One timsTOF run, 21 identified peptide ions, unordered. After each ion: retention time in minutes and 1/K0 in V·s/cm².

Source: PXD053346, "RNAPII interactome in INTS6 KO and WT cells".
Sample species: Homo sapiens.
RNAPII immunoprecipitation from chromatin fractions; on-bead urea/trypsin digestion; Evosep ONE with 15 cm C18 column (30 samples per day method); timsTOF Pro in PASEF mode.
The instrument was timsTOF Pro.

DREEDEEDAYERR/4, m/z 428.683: 9.3 min, 1/K0 0.723
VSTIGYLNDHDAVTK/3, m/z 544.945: 18.9 min, 1/K0 0.781
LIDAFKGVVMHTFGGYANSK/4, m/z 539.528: 32.4 min, 1/K0 0.852
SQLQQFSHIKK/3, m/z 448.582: 12.0 min, 1/K0 0.715
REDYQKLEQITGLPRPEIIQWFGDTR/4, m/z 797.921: 36.9 min, 1/K0 0.917
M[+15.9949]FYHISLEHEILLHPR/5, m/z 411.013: 26.1 min, 1/K0 0.759
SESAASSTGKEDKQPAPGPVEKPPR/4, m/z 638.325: 8.2 min, 1/K0 0.888
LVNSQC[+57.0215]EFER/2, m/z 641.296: 14.3 min, 1/K0 0.891
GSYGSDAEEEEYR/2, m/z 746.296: 12.6 min, 1/K0 0.953
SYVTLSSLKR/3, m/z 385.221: 18.3 min, 1/K0 0.732
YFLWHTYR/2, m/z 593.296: 27.5 min, 1/K0 0.904
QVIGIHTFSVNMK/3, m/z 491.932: 25.7 min, 1/K0 0.848
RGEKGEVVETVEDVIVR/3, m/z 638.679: 26.5 min, 1/K0 0.843
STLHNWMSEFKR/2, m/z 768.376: 22.6 min, 1/K0 1.022
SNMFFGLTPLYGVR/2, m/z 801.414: 41.8 min, 1/K0 1.020
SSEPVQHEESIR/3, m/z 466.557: 8.6 min, 1/K0 0.745
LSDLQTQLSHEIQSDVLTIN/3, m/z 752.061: 39.7 min, 1/K0 0.916
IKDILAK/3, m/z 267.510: 12.5 min, 1/K0 0.661
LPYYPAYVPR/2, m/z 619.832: 27.4 min, 1/K0 0.917
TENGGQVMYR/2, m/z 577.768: 11.1 min, 1/K0 0.857
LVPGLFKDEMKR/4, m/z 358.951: 20.6 min, 1/K0 0.726